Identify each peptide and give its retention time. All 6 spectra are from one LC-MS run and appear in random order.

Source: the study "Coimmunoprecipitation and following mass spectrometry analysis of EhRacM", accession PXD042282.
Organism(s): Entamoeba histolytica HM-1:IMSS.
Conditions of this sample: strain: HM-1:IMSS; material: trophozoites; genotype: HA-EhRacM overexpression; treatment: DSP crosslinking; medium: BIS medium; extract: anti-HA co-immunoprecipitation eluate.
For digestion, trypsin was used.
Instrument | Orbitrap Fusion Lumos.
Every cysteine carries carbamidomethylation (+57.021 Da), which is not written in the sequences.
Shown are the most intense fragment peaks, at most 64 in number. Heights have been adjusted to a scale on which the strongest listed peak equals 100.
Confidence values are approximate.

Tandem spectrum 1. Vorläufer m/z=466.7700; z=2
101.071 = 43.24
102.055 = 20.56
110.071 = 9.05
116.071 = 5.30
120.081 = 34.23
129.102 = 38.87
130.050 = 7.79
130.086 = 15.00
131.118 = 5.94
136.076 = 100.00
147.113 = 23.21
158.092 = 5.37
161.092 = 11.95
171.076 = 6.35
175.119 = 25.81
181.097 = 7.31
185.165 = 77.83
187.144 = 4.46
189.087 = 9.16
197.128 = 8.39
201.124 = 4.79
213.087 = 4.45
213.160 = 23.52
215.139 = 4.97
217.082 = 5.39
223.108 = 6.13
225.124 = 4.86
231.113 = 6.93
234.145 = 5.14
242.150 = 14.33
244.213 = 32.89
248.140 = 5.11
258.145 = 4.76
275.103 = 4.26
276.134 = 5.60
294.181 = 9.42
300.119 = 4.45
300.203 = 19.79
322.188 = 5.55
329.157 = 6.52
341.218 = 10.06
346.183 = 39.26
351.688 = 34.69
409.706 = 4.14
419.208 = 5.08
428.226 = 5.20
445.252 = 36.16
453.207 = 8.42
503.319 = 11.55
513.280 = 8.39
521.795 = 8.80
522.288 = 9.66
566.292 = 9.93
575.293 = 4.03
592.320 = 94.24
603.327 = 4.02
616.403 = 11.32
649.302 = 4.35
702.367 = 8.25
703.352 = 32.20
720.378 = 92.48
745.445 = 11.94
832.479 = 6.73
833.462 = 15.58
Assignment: VLQFVGNR (0.99)
Labelled peaks:
101.071 = 43.24 [Q immonium]
102.055 = 20.56 [n/a]
110.071 = 9.05 [n/a]
116.071 = 5.30 [n/a]
120.081 = 34.23 [F immonium]
129.102 = 38.87 [n/a]
130.050 = 7.79 [n/a]
130.086 = 15.00 [n/a]
131.118 = 5.94 [n/a]
136.076 = 100.00 [n/a]
147.113 = 23.21 [n/a]
158.092 = 5.37 [y1-17]
161.092 = 11.95 [n/a]
171.076 = 6.35 [n/a]
175.119 = 25.81 [y1]
181.097 = 7.31 [n/a]
185.165 = 77.83 [a2]
187.144 = 4.46 [n/a]
189.087 = 9.16 [n/a]
197.128 = 8.39 [n/a]
201.124 = 4.79 [n/a]
213.087 = 4.45 [n/a]
213.160 = 23.52 [b2]
215.139 = 4.97 [n/a]
217.082 = 5.39 [n/a]
223.108 = 6.13 [n/a]
225.124 = 4.86 [n/a]
231.113 = 6.93 [n/a]
234.145 = 5.14 [n/a]
242.150 = 14.33 [LQ internal]
244.213 = 32.89 [n/a]
248.140 = 5.11 [QF-28 internal]
258.145 = 4.76 [n/a]
275.103 = 4.26 [n/a]
276.134 = 5.60 [QF internal]
294.181 = 9.42 [n/a]
300.119 = 4.45 [n/a]
300.203 = 19.79 [n/a]
322.188 = 5.55 [n/a]
329.157 = 6.52 [y3-17]
341.218 = 10.06 [b3]
346.183 = 39.26 [y3]
351.688 = 34.69 [n/a]
409.706 = 4.14 [n/a]
419.208 = 5.08 [n/a]
428.226 = 5.20 [y4-17]
445.252 = 36.16 [y4]
453.207 = 8.42 [n/a]
503.319 = 11.55 [n/a]
513.280 = 8.39 [n/a]
521.795 = 8.80 [n/a]
522.288 = 9.66 [n/a]
566.292 = 9.93 [n/a]
575.293 = 4.03 [y5-17]
592.320 = 94.24 [y5]
603.327 = 4.02 [n/a]
616.403 = 11.32 [n/a]
649.302 = 4.35 [n/a]
702.367 = 8.25 [n/a]
703.352 = 32.20 [y6-17]
720.378 = 92.48 [y6]
745.445 = 11.94 [n/a]
832.479 = 6.73 [n/a]
833.462 = 15.58 [y7]
Elution time: 47.5 minutes

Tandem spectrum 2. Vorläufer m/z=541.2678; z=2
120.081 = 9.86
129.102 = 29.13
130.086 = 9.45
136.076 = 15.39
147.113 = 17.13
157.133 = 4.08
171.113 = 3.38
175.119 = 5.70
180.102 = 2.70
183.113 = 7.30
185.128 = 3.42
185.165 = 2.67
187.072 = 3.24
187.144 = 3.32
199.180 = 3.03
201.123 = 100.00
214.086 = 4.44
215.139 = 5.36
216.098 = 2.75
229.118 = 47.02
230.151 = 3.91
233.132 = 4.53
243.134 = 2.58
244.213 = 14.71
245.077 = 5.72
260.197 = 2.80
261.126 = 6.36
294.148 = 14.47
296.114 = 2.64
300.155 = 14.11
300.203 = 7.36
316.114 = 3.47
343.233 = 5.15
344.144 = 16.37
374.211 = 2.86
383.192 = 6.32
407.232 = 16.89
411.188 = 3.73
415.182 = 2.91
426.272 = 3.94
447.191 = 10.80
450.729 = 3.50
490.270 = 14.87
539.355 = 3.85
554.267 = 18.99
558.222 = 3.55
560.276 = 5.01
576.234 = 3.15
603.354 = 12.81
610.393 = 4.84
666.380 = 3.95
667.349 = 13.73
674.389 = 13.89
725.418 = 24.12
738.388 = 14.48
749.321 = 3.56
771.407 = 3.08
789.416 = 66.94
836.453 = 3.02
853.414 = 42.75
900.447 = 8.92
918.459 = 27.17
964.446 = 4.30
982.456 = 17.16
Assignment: VEDALM(ox)LM(ox)K (0.99)
Labelled peaks:
120.081 = 9.86 [n/a]
129.102 = 29.13 [y1-18]
130.086 = 9.45 [y1-17]
136.076 = 15.39 [n/a]
147.113 = 17.13 [y1]
157.133 = 4.08 [AL-28 internal]
171.113 = 3.38 [n/a]
175.119 = 5.70 [n/a]
180.102 = 2.70 [n/a]
183.113 = 7.30 [n/a]
185.128 = 3.42 [AL internal]
185.165 = 2.67 [n/a]
187.072 = 3.24 [DA internal]
187.144 = 3.32 [n/a]
199.180 = 3.03 [n/a]
201.123 = 100.00 [a2]
214.086 = 4.44 [n/a]
215.139 = 5.36 [n/a]
216.098 = 2.75 [n/a]
229.118 = 47.02 [b2]
230.151 = 3.91 [y2-64]
233.132 = 4.53 [LM(ox)-28 internal]
243.134 = 2.58 [n/a]
244.213 = 14.71 [n/a]
245.077 = 5.72 [ED internal]
260.197 = 2.80 [n/a]
261.126 = 6.36 [LM(ox) internal]
294.148 = 14.47 [y2]
296.114 = 2.64 [n/a]
300.155 = 14.11 [DAL internal]
300.203 = 7.36 [n/a]
316.114 = 3.47 [EDA internal]
343.233 = 5.15 [y3-64]
344.144 = 16.37 [b3]
374.211 = 2.86 [LM(ox)L internal]
383.192 = 6.32 [n/a]
407.232 = 16.89 [y3]
411.188 = 3.73 [n/a]
415.182 = 2.91 [b4]
426.272 = 3.94 [n/a]
447.191 = 10.80 [DALM(ox) internal]
450.729 = 3.50 [n/a]
490.270 = 14.87 [y4-64]
539.355 = 3.85 [n/a]
554.267 = 18.99 [y4]
558.222 = 3.55 [n/a]
560.276 = 5.01 [n/a]
576.234 = 3.15 [n/a]
603.354 = 12.81 [y5-64]
610.393 = 4.84 [n/a]
666.380 = 3.95 [n/a]
667.349 = 13.73 [y5]
674.389 = 13.89 [y6-64]
725.418 = 24.12 [n/a]
738.388 = 14.48 [y6]
749.321 = 3.56 [n/a]
771.407 = 3.08 [n/a]
789.416 = 66.94 [y7-64]
836.453 = 3.02 [n/a]
853.414 = 42.75 [y7]
900.447 = 8.92 [n/a]
918.459 = 27.17 [y8-64]
964.446 = 4.30 [y8-18]
982.456 = 17.16 [y8]
Elution time: 44.1 minutes

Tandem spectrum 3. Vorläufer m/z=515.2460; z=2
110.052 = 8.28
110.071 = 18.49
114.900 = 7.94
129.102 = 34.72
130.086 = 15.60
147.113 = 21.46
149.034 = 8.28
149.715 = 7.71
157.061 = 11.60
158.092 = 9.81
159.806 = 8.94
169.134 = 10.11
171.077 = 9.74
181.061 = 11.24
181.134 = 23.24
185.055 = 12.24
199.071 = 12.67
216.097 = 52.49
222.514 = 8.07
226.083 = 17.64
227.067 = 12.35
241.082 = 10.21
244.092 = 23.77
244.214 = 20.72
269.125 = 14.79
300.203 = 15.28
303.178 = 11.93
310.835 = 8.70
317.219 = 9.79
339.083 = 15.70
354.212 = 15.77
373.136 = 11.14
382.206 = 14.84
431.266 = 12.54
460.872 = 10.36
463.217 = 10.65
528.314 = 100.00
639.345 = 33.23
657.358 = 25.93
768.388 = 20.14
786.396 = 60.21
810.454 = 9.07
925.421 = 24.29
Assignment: NEEEPNGIK (0.99)
Labelled peaks:
110.052 = 8.28 [n/a]
110.071 = 18.49 [n/a]
114.900 = 7.94 [n/a]
129.102 = 34.72 [y1-18]
130.086 = 15.60 [y1-17]
147.113 = 21.46 [y1]
149.034 = 8.28 [n/a]
149.715 = 7.71 [n/a]
157.061 = 11.60 [n/a]
158.092 = 9.81 [n/a]
159.806 = 8.94 [n/a]
169.134 = 10.11 [n/a]
171.077 = 9.74 [n/a]
181.061 = 11.24 [n/a]
181.134 = 23.24 [n/a]
185.055 = 12.24 [n/a]
199.071 = 12.67 [n/a]
216.097 = 52.49 [a2]
222.514 = 8.07 [n/a]
226.083 = 17.64 [b2-18]
227.067 = 12.35 [b2-17]
241.082 = 10.21 [n/a]
244.092 = 23.77 [b2]
244.214 = 20.72 [n/a]
269.125 = 14.79 [PNG internal]
300.203 = 15.28 [n/a]
303.178 = 11.93 [n/a]
310.835 = 8.70 [n/a]
317.219 = 9.79 [y3]
339.083 = 15.70 [n/a]
354.212 = 15.77 [n/a]
373.136 = 11.14 [b3]
382.206 = 14.84 [PNGI internal]
431.266 = 12.54 [y4]
460.872 = 10.36 [n/a]
463.217 = 10.65 [n/a]
528.314 = 100.00 [y5]
639.345 = 33.23 [y6-18]
657.358 = 25.93 [y6]
768.388 = 20.14 [y7-18]
786.396 = 60.21 [y7]
810.454 = 9.07 [n/a]
925.421 = 24.29 [n/a]
Elution time: 24.2 minutes

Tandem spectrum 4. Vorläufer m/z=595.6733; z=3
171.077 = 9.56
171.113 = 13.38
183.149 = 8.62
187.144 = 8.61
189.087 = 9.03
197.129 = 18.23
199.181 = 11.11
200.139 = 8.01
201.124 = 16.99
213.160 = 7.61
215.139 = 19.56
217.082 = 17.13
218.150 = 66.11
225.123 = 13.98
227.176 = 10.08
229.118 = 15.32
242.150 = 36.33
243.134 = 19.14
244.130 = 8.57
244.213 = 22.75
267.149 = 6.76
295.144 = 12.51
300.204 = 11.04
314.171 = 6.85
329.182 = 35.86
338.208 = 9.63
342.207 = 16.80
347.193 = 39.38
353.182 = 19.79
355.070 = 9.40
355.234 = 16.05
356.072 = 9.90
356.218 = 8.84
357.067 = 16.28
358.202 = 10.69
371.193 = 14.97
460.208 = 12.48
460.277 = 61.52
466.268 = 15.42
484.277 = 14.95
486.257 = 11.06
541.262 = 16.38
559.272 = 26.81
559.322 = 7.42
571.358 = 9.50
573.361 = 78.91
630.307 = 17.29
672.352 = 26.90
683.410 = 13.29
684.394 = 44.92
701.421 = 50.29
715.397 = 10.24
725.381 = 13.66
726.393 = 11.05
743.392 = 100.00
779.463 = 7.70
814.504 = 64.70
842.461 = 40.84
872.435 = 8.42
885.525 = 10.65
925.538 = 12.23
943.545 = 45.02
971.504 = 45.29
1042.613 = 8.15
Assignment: TDDKVLAVELQLLEAK (0.99)
Labelled peaks:
171.077 = 9.56 [n/a]
171.113 = 13.38 [AV internal]
183.149 = 8.62 [n/a]
187.144 = 8.61 [n/a]
189.087 = 9.03 [a2]
197.129 = 18.23 [n/a]
199.181 = 11.11 [LL-28 internal]
200.139 = 8.01 [y2-18]
201.124 = 16.99 [y2-17]
213.160 = 7.61 [VL internal]
215.139 = 19.56 [EL-28 internal]
217.082 = 17.13 [b2]
218.150 = 66.11 [y2]
225.123 = 13.98 [EL-18 internal]
227.176 = 10.08 [LL internal]
229.118 = 15.32 [VE internal]
242.150 = 36.33 [LQ internal]
243.134 = 19.14 [EL internal]
244.130 = 8.57 [DK internal]
244.213 = 22.75 [n/a]
267.149 = 6.76 [n/a]
295.144 = 12.51 [n/a]
300.204 = 11.04 [n/a]
314.171 = 6.85 [LEA internal]
329.182 = 35.86 [y3-18]
338.208 = 9.63 [LLE-18 internal]
342.207 = 16.80 [y6-18^2]
347.193 = 39.38 [y3]
353.182 = 19.79 [ELQ-18 internal]
355.070 = 9.40 [n/a]
355.234 = 16.05 [LQL internal]
356.072 = 9.90 [n/a]
356.218 = 8.84 [LLE internal]
357.067 = 16.28 [n/a]
358.202 = 10.69 [n/a]
371.193 = 14.97 [ELQ internal]
460.208 = 12.48 [b4]
460.277 = 61.52 [y4]
466.268 = 15.42 [n/a]
484.277 = 14.95 [ELQL internal]
486.257 = 11.06 [b9^2]
541.262 = 16.38 [b5-18]
559.272 = 26.81 [b5]
559.322 = 7.42 [n/a]
571.358 = 9.50 [n/a]
573.361 = 78.91 [y5]
630.307 = 17.29 [n/a]
672.352 = 26.90 [b6]
683.410 = 13.29 [y6-18]
684.394 = 44.92 [y6-17]
701.421 = 50.29 [y6]
715.397 = 10.24 [a7]
725.381 = 13.66 [b7-18]
726.393 = 11.05 [n/a]
743.392 = 100.00 [b7]
779.463 = 7.70 [n/a]
814.504 = 64.70 [y7]
842.461 = 40.84 [b8]
872.435 = 8.42 [n/a]
885.525 = 10.65 [n/a]
925.538 = 12.23 [y8-18]
943.545 = 45.02 [y8]
971.504 = 45.29 [b9]
1042.613 = 8.15 [y9]
Elution time: 77.1 minutes

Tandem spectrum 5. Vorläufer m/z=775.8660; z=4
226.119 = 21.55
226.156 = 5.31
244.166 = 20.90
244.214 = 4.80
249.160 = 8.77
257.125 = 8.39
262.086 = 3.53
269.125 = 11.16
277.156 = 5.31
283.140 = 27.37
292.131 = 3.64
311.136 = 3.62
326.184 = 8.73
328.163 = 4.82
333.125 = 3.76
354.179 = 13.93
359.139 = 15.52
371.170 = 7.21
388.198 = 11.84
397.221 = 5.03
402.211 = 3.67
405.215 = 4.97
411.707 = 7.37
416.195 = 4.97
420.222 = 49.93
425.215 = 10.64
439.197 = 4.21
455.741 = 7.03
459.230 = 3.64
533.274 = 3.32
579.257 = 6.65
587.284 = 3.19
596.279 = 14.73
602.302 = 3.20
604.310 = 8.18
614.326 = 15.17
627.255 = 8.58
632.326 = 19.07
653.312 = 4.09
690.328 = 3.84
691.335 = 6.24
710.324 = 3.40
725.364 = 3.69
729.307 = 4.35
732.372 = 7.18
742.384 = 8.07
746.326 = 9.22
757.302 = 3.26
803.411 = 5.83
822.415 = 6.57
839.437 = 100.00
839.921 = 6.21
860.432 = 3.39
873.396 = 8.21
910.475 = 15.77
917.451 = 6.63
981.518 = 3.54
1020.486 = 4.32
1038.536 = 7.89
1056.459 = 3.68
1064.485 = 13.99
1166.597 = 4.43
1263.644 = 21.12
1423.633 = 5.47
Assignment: LYQQAGAAGGM(ox)PGGM(ox)PNGFPGAGAAPQGNAQPK (0.99)
Labelled peaks:
226.119 = 21.55 [PQ internal]
226.156 = 5.31 [y2-18]
244.166 = 20.90 [y2]
244.214 = 4.80 [n/a]
249.160 = 8.77 [a2]
257.125 = 8.39 [QQ internal]
262.086 = 3.53 [GGM(ox) internal]
269.125 = 11.16 [PNG internal]
277.156 = 5.31 [b2]
283.140 = 27.37 [PQG internal]
292.131 = 3.64 [YQ internal]
311.136 = 3.62 [n/a]
326.184 = 8.73 [n/a]
328.163 = 4.82 [QQA internal]
333.125 = 3.76 [AGGM(ox) internal]
354.179 = 13.93 [APQG internal]
359.139 = 15.52 [M(ox)PN internal]
371.170 = 7.21 [QGNA internal]
388.198 = 11.84 [n/a]
397.221 = 5.03 [n/a]
402.211 = 3.67 [n/a]
405.215 = 4.97 [b3]
411.707 = 7.37 [y8-17^2]
416.195 = 4.97 [PNGF internal]
420.222 = 49.93 [y8^2]
425.215 = 10.64 [PGAGAA internal]
439.197 = 4.21 [n/a]
455.741 = 7.03 [y9^2]
459.230 = 3.64 [n/a]
533.274 = 3.32 [b4]
579.257 = 6.65 [n/a]
587.284 = 3.19 [b5-17]
596.279 = 14.73 [PQGNAQ internal]
602.302 = 3.20 [n/a]
604.310 = 8.18 [b5]
614.326 = 15.17 [y6]
627.255 = 8.58 [n/a]
632.326 = 19.07 [y14^2]
653.312 = 4.09 [n/a]
690.328 = 3.84 [n/a]
691.335 = 6.24 [n/a]
710.324 = 3.40 [n/a]
725.364 = 3.69 [y7-17]
729.307 = 4.35 [n/a]
732.372 = 7.18 [b7]
742.384 = 8.07 [y7]
746.326 = 9.22 [n/a]
757.302 = 3.26 [n/a]
803.411 = 5.83 [b8]
822.415 = 6.57 [y8-17]
839.437 = 100.00 [y8]
839.921 = 6.21 [y18^2]
860.432 = 3.39 [b9]
873.396 = 8.21 [n/a]
910.475 = 15.77 [y9]
917.451 = 6.63 [b10]
981.518 = 3.54 [y10]
1020.486 = 4.32 [n/a]
1038.536 = 7.89 [y11]
1056.459 = 3.68 [n/a]
1064.485 = 13.99 [b11]
1166.597 = 4.43 [y13]
1263.644 = 21.12 [y14]
1423.633 = 5.47 [n/a]
Elution time: 49.7 minutes

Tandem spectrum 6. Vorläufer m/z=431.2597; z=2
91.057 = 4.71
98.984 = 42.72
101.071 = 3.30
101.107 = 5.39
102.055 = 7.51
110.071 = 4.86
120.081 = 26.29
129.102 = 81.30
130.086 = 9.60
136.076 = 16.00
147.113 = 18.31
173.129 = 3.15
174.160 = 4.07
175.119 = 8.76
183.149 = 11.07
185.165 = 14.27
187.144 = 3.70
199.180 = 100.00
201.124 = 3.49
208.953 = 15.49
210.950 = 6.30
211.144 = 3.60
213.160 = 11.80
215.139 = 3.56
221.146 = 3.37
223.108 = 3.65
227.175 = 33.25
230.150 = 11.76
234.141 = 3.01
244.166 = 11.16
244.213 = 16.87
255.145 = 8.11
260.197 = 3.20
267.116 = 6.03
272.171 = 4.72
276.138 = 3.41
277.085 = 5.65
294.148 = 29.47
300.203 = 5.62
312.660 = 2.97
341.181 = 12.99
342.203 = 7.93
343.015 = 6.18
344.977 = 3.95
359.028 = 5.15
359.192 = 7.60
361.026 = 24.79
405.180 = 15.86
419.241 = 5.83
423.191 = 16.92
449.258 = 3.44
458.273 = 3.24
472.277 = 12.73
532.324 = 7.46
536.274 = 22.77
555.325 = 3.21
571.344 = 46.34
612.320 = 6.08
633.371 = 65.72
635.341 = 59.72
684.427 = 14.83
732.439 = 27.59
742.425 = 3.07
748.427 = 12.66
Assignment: IIVIEM(ox)K (0.98)
Labelled peaks:
91.057 = 4.71 [n/a]
98.984 = 42.72 [n/a]
101.071 = 3.30 [n/a]
101.107 = 5.39 [K immonium]
102.055 = 7.51 [E immonium]
110.071 = 4.86 [n/a]
120.081 = 26.29 [n/a]
129.102 = 81.30 [y1-18]
130.086 = 9.60 [y1-17]
136.076 = 16.00 [n/a]
147.113 = 18.31 [y1]
173.129 = 3.15 [n/a]
174.160 = 4.07 [n/a]
175.119 = 8.76 [n/a]
183.149 = 11.07 [n/a]
185.165 = 14.27 [n/a]
187.144 = 3.70 [n/a]
199.180 = 100.00 [a2]
201.124 = 3.49 [n/a]
208.953 = 15.49 [n/a]
210.950 = 6.30 [n/a]
211.144 = 3.60 [n/a]
213.160 = 11.80 [n/a]
215.139 = 3.56 [n/a]
221.146 = 3.37 [n/a]
223.108 = 3.65 [n/a]
227.175 = 33.25 [b2]
230.150 = 11.76 [y2-64]
234.141 = 3.01 [n/a]
244.166 = 11.16 [n/a]
244.213 = 16.87 [n/a]
255.145 = 8.11 [n/a]
260.197 = 3.20 [n/a]
267.116 = 6.03 [n/a]
272.171 = 4.72 [n/a]
276.138 = 3.41 [y2-18]
277.085 = 5.65 [n/a]
294.148 = 29.47 [y2]
300.203 = 5.62 [n/a]
312.660 = 2.97 [n/a]
341.181 = 12.99 [n/a]
342.203 = 7.93 [VIE internal]
343.015 = 6.18 [n/a]
344.977 = 3.95 [n/a]
359.028 = 5.15 [n/a]
359.192 = 7.60 [y3-64]
361.026 = 24.79 [n/a]
405.180 = 15.86 [y3-18]
419.241 = 5.83 [n/a]
423.191 = 16.92 [y3]
449.258 = 3.44 [n/a]
458.273 = 3.24 [n/a]
472.277 = 12.73 [y4-64]
532.324 = 7.46 [n/a]
536.274 = 22.77 [y4]
555.325 = 3.21 [n/a]
571.344 = 46.34 [y5-64]
612.320 = 6.08 [n/a]
633.371 = 65.72 [n/a]
635.341 = 59.72 [y5]
684.427 = 14.83 [y6-64]
732.439 = 27.59 [n/a]
742.425 = 3.07 [n/a]
748.427 = 12.66 [y6]
Looks chimeric with: KVTLFPR, 2+, precursor 430.77. Ions: y1 175.12, y2 272.17, y3 419.24, y4 532.32, y5 633.37, y6 732.44
Elution time: 42.5 minutes